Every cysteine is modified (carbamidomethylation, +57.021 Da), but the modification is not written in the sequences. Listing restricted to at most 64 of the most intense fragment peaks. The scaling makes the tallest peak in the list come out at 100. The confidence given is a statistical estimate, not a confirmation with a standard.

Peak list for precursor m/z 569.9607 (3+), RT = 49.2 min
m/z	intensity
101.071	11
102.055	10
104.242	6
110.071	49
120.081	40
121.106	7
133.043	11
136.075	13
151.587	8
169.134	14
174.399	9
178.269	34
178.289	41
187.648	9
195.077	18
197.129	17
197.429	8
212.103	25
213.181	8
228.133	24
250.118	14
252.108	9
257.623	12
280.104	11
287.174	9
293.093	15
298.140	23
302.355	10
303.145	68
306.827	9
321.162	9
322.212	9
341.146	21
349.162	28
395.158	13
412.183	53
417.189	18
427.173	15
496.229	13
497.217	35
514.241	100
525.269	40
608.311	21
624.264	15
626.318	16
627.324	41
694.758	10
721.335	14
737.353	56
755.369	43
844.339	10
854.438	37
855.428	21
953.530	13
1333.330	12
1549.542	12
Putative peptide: NPEAITEVVQLPNHF [95%]
Error: -1.5 ppm
Intensity explained: 69%
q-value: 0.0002
Protein's organism: Homo sapiens
Specificity: one end was not made by the enzyme
Peak labels:
101.071	11	immonium Q
102.055	10	immonium E
104.242	6	?
110.071	49	immonium H
120.081	40	immonium F
121.106	7	?
133.043	11	?
136.075	13	?
151.587	8	?
169.134	14	?
174.399	9	?
178.269	34	?
178.289	41	?
187.648	9	?
195.077	18	b2-NH3
197.129	17	?
197.429	8	?
212.103	25	b2
213.181	8	?
228.133	24	int(VQ)
250.118	14	?
252.108	9	int(NH)
257.623	12	y4^2
280.104	11	?
287.174	9	?
293.093	15	?
298.140	23	int(PEA)
302.355	10	?
303.145	68	y2
306.827	9	?
321.162	9	?
322.212	9	?
341.146	21	b3
349.162	28	int(PNH)
395.158	13	b4-NH3
412.183	53	b4
417.189	18	y3
427.173	15	?
496.229	13	y4-H2O
497.217	35	y4-NH3
514.241	100	y4
525.269	40	b5
608.311	21	b6-H2O
624.264	15	?
626.318	16	b6
627.324	41	y5
694.758	10	?
721.335	14	?
737.353	56	b7-H2O
755.369	43	b7
844.339	10	?
854.438	37	b8
855.428	21	?
953.530	13	y8
1333.330	12	?
1549.542	12	?

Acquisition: Organism(s): Homo sapiens. Proteins were digested with trypsin. The measurements used Thermo Orbitrap Fusion Lumos Tribrid as the mass spectrometer and HCD for fragmentation.